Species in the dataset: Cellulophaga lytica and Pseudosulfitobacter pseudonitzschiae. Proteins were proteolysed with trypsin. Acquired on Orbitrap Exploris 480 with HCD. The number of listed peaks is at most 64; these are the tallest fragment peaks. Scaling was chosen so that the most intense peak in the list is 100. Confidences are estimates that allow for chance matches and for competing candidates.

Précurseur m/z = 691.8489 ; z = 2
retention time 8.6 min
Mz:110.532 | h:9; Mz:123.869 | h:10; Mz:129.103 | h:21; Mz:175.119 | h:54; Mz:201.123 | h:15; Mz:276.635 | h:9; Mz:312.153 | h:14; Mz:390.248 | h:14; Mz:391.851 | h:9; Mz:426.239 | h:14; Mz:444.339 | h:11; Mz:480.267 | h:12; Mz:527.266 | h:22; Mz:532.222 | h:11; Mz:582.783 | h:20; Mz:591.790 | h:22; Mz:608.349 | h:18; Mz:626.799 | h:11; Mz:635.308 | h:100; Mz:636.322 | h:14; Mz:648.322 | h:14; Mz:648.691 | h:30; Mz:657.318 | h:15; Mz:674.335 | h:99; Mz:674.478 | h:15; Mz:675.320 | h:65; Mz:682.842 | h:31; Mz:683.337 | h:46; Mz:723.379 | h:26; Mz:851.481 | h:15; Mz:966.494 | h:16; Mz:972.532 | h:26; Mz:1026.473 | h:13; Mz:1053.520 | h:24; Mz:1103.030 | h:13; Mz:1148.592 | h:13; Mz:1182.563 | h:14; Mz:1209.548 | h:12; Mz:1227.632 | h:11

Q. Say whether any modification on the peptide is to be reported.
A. None to report.

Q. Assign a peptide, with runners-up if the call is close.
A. ISESDKDFASKR
Est. probability: 99%

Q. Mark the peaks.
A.
y1 175.119
b2 201.123
b3-H2O 312.153
y3 390.248
y7^2+ 426.239
y9^2+ 527.266
b5 532.222
y10-H2O^2+ 582.783
y10^2+ 591.790
y5 608.349
y11-NH3^2+ 626.799
y11^2+ 635.308
precursor-H2O^2+ 682.842
precursor-NH3^2+ 683.337
y6 723.379
y7 851.481
y8 966.494
y9 1053.520
y10 1182.563

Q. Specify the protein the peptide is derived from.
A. Multifunctional fusion protein (secD, F0RGC4, Cellulophaga lytica), residues 43 to 54.

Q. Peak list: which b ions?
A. b2 and b5.

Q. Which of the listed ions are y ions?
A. y1, y3, y5, y6, y7, y8, y9, y10 and y11.